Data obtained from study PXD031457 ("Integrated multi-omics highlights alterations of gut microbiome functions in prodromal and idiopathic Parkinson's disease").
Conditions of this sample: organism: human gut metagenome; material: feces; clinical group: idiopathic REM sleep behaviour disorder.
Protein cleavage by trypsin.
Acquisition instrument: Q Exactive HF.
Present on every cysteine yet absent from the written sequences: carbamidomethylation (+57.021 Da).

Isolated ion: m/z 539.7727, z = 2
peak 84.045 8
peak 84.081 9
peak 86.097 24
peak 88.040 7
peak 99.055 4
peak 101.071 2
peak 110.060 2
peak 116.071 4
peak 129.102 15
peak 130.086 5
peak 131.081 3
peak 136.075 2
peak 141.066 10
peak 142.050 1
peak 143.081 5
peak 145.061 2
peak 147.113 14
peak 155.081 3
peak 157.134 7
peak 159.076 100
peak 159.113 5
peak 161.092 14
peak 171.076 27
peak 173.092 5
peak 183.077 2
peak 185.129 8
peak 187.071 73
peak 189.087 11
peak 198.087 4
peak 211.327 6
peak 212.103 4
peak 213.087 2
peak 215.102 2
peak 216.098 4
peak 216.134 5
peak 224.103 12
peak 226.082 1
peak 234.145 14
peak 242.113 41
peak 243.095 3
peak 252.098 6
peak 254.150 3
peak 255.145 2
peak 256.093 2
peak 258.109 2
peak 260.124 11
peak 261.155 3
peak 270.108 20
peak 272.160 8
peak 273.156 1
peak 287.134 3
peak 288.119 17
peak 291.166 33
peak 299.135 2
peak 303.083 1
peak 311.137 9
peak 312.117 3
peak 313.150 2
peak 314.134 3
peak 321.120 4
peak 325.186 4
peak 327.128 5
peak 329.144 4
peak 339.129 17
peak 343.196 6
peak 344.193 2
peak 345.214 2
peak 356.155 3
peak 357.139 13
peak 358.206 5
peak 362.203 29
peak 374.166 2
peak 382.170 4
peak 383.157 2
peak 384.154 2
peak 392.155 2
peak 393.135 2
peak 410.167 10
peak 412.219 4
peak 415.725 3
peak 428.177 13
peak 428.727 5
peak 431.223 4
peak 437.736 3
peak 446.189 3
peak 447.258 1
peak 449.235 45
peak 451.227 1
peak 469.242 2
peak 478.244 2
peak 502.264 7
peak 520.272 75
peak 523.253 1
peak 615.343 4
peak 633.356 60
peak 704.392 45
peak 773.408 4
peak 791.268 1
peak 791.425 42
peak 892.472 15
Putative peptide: DATSAIASAGSK
Estimated confidence: 0.99
Precursor mass error: +0.6 ppm
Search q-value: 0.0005
Residues the ladder does not order: D1-A2
Labelled peaks: 84.081 [imm(K-NH3)], 86.097 [imm(L/I)], 88.040 [a1], 129.102 [y1-H2O], 130.086 [y1-NH3], 145.061 [int(GS)], 147.113 [y1], 155.081 [int(AT-H2O)], 157.134 [int(AI-CO)], 159.076 [a2], 161.092 [int(TS-CO)], 171.076 [int(TS-H2O)], 173.092 [int(AT)], 185.129 [int(AI)], 187.071 [b2], 189.087 [int(TS)], 198.087 [int(SAG-H2O)], 216.098 [int(SAG)], 216.134 [y2-H2O], 234.145 [y2], 254.150 [int(SAI-H2O)], 260.124 [a3], 270.108 [b3-H2O], 272.160 [int(SAI)], 273.156 [y3-H2O], 287.134 [int(ASAG)], 288.119 [b3], 291.166 [y3], 343.196 [int(SAIA)], 344.193 [y4-H2O], 357.139 [b4-H2O], 362.203 [y4], 428.177 [b5-H2O], 431.223 [y5-H2O], 437.736 [y10-H2O++], 446.189 [b5], 449.235 [y5], 502.264 [y6-H2O], 520.272 [y6], 615.343 [y7-H2O], 633.356 [y7], 704.392 [y8], 773.408 [y9-H2O], 791.425 [y9], 892.472 [y10]